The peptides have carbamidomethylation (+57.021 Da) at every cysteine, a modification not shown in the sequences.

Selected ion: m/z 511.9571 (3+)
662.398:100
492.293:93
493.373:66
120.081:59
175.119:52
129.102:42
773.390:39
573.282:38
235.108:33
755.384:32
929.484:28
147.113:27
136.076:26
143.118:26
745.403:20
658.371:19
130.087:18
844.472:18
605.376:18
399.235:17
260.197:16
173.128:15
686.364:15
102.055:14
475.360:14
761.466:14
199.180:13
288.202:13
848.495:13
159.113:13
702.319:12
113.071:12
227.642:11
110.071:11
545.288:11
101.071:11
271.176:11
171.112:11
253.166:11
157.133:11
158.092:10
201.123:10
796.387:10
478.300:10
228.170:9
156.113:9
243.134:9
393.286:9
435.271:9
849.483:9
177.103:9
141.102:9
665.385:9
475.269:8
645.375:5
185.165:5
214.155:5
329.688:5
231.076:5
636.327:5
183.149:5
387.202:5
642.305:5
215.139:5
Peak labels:
* 175.119 = y1 +R
* 288.202 = y2 +L
* 435.271 = y3 +F
* 492.293 = y4 +G
* 605.376 = y5 +L
* 662.398 = y6 +G
* 761.466 = y7 +V
* 848.495 = y8 +S
* 573.282 = b4
* 686.364 = b5 +L
* 773.390 = b6 +S
* 387.202 = b6²⁺
* 929.484 = b8 +VG
* 158.092 = y1-NH3
* 271.176 = y2-NH3
* 475.269 = y4-NH3
* 645.375 = y6-NH3
* 755.384 = b6-H2O
* 129.102 = a1
* 545.288 = a4
* 658.371 = a5
* 745.403 = a6
* 143.118 = GL-CO internal
* 171.112 = GL internal
* 173.128 = LS-CO internal
* 201.123 = LS internal
* 102.055 = immonium E
* 120.081 = immonium F
ID: (+43.01)-LREMLSVGLGFLR (secure, 99%)
PTMs: carbamylation on the N-terminus; Molecular formula: C68H116N20O18S; Intensity explained: 61%; Protein: Protein LYRIC (MTDH, Q86UE4); Residues: 21-33; Species: Homo sapiens; Precursor neutral mass: 1532.849 Da

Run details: Source species: Homo sapiens. Recorded for this sample: strain: HUVEC (primary human umbilical vein endothelial cells); material: endothelial cells; treatment: interleukin 1-beta; extract: nuclear protein fraction; method: label-free DDA, Q Exactive. enzyme=trypsin. Fragmentation | HCD.